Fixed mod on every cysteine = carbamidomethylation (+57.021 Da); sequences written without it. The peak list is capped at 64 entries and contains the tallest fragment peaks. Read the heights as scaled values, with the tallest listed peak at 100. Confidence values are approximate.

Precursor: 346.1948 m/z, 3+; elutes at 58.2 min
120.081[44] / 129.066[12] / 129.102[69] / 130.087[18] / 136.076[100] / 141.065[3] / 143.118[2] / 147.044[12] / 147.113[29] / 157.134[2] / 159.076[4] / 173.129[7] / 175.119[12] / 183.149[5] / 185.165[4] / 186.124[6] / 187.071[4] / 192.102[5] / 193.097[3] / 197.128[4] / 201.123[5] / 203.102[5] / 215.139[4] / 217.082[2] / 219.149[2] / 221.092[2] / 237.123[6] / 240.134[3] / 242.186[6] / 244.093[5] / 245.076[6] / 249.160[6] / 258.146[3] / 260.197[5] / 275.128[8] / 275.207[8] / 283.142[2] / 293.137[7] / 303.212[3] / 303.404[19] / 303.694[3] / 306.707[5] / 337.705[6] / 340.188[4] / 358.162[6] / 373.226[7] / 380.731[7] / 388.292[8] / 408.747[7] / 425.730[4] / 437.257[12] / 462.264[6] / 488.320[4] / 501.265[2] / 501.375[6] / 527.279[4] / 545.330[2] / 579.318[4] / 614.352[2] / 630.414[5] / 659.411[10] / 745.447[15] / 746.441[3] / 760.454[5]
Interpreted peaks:
129.102,y1-H2O
130.087,y1-NH3
136.076,imm(Y)
147.113,y1
193.097,a2
221.092,b2
244.093,int GAD
275.207,y2
306.707,y5-H2O^2
340.188,precursor-H2O^3
358.162,int DEL
373.226,y6^2
388.292,y3
408.747,y7^2
437.257,y8^2
501.375,y4
630.414,y5
745.447,y6
Peptide: YGADELLKK (confidence 99%)
PTMs: none
Elemental formula: C47H77N11O15
Monoisotopic mass: 1035.5601 Da
Mass error: +2.4 ppm
Intensity explained: 53%
Backbone bonds with an ion: 8 of 8
Protein match: Actin-related protein 2/3 complex subunit 2 (Arpc2, A0A2B4SEX2)
Location: 66-74
Protein's organism: Stylophora pistillata

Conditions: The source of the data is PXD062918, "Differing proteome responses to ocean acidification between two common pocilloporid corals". Sampled organism(s): Stylophora pistillata. Sample details: material: whole body tissue; treatment: seawater pCO2 ~480 ppm (control); time: 62 days; medium: seawater at 28 C; method: Q Exactive HF, label-free. The protein sample was treated with trypsin for digestion. Frag. method: HCD.